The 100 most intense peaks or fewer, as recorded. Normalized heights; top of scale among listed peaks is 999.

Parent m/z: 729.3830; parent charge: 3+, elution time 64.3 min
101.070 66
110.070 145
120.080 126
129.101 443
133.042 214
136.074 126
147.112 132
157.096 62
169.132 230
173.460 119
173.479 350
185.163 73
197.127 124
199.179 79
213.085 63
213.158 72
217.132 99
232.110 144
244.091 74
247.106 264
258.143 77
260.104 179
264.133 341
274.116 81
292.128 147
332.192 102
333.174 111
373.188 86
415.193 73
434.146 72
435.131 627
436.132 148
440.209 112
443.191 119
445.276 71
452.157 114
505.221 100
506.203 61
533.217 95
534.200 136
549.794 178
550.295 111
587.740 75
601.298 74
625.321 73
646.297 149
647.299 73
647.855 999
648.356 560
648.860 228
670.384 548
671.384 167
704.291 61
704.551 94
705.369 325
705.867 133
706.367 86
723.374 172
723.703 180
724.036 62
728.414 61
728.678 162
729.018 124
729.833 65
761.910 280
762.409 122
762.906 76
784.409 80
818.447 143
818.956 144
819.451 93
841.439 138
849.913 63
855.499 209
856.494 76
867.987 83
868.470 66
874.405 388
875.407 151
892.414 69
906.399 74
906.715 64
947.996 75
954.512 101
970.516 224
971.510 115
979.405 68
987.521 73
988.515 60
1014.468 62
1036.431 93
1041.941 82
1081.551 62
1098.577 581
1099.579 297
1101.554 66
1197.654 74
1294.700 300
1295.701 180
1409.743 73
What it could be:
* QYC[Carbamidomethyl]VILDPVGADGKPQLGQK	0.99
Theoretical neutral mass: 2185.1201 Da | Precursor error: +3.2 ppm | Matched intensity: 77% | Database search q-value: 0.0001 | Protein: Major vault protein (ROHU_029253, A0A498LX76) | Location: 284-303 | Protein's organism: Labeo rohita | Residues whose order the peaks leave open: Q1-Y2, G10-A11, G13-K14, P15-Q16, G18-Q19
Ions assigned: a1 = 101.07 | y1-H2O = 129.10 | immonium C(cam) = 133.04 | immonium Y = 136.07 | y1 = 147.11 | int VG = 157.10 | int PV-CO = 169.13 | int VI-CO = 185.16 | int PV = 197.13 | int DP = 213.09 | int VI = 213.16 | int C[Carbamidomethyl]V-CO = 232.11 | int GAD = 244.09 | y2-NH3 = 258.14 | int C[Carbamidomethyl]V = 260.10 | a2 = 264.13 | b2-H2O = 274.12 | b2 = 292.13 | y3 = 332.19 | int C[Carbamidomethyl]VI = 373.19 | b3-H2O = 434.15 | b3-NH3 = 435.13 | b3-NH3 isotope = 436.13 | int PVGAD = 440.21 | y4 = 445.28 | b3 = 452.16 | b4-H2O = 533.22 | b4-NH3 = 534.20 | y11++ = 549.79 | y11++ isotope = 550.30 | b5-H2O = 646.30 | b5-H2O isotope = 647.30 | y13++ = 647.86 | y13++ isotope = 648.36 | y13++ 2nd isotope = 648.86 | y6 = 670.38 | y6 isotope = 671.38 | y14++ = 705.37 | y14++ isotope = 705.87 | y14++ 2nd isotope = 706.37 | p-H2O+++ = 723.37 | p-H2O+++ isotope = 723.70 | p-H2O+++ 2nd isotope = 724.04 | y15++ = 761.91 | y15++ isotope = 762.41 | y15++ 2nd isotope = 762.91 | y16++ = 818.45 | y16++ isotope = 818.96 | y16++ 2nd isotope = 819.45 | y8 = 855.50 | y17++ = 867.99 | b7-H2O = 874.41 | b7-H2O isotope = 875.41 | b7 = 892.41 | y18++ = 948.00 | y9 = 970.52 | y9 isotope = 971.51 | y11-NH3 = 1081.55 | y11 = 1098.58 | y11 isotope = 1099.58 | y12 = 1197.65 | y13 = 1294.70 | y13 isotope = 1295.70 | y14 = 1409.74

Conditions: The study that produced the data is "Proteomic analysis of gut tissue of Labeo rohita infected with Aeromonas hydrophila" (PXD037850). The sample was prepared from Labeo rohita. Sample conditions: material: intestine tissue; treatment: vehicle (PBS injection); time: 48 hours post infection. The protease here was trypsin. Which instrument and fragmentation? Orbitrap Fusion and HCD.